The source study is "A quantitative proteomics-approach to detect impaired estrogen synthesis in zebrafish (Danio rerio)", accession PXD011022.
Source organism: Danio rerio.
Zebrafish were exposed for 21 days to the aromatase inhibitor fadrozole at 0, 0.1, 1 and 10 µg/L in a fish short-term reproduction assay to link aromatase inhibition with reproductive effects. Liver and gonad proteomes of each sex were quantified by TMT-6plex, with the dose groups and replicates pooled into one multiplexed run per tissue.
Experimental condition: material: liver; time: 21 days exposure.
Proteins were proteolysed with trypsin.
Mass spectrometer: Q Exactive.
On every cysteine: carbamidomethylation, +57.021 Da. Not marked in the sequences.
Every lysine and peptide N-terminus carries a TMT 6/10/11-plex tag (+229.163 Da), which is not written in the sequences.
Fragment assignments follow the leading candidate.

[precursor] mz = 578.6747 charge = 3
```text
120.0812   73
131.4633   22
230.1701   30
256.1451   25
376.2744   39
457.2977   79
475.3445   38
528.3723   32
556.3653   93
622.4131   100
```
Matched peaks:
376.2744 → y1 +K
475.3445 → y2 +V
622.4131 → y3 +F
457.2977 → b2 +IN
556.3653 → b3 +V
528.3723 → a3
120.0812 → F immonium
230.1701 → intact tag
Ranked matches:
1. INVLCPWFVK | near certain
Formula: C78[13C]8H134N16[15N]2O17S | Theoretical neutral mass: 1733.0104 Da | Precursor error: -4.7 ppm | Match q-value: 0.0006 | Precursor neutral mass: 1733.002 Da | Residues the ladder does not order: I1-N2, L4-W7